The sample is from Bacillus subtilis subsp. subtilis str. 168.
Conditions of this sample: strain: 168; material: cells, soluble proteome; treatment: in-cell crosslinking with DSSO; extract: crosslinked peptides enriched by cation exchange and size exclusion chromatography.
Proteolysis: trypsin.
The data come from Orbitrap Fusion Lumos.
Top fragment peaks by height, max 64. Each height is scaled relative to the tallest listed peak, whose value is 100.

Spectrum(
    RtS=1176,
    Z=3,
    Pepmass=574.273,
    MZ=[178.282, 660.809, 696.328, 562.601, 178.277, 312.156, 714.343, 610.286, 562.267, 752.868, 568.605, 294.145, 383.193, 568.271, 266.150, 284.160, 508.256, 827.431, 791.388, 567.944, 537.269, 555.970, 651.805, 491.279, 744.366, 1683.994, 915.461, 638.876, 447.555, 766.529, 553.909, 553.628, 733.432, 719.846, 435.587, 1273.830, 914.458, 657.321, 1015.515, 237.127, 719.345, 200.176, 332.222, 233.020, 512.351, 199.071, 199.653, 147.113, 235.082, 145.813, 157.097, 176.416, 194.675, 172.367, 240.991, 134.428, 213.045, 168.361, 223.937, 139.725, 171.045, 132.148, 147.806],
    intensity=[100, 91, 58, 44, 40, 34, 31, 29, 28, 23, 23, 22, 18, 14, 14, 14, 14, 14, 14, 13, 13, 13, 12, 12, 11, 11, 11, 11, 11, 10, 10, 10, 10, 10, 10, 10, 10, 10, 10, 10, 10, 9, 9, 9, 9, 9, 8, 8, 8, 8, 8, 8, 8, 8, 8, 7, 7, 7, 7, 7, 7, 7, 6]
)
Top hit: ESIATM(ox)GTSLTDDHVK
Chance of being right: 99%
Competing matches: none
Modified residues: oxidation on M6
Chemical formula: C70H117N19O29S
Theoretical neutral mass: 1719.7985 Da
Cleavages seen: 9 of 15
Organism: Bacillus subtilis
Residues whose order the peaks leave open: E1-S2, M6-G7, T11-V15
Assigned peaks: {"147.113": "y1", "199.071": "b2-H2O", "312.156": "b3-H2O", "383.193": "b4-H2O", "508.256": "y9²⁺", "568.271": "p-H2O³⁺", "568.605": "p-H2O³⁺ M+1", "610.286": "y11²⁺", "651.805": "y12-H2O²⁺", "660.809": "y12²⁺", "696.328": "y13²⁺", "714.343": "y6", "752.868": "y14²⁺", "827.431": "y7", "914.458": "y8", "915.461": "y8 M+1", "1015.515": "y9"}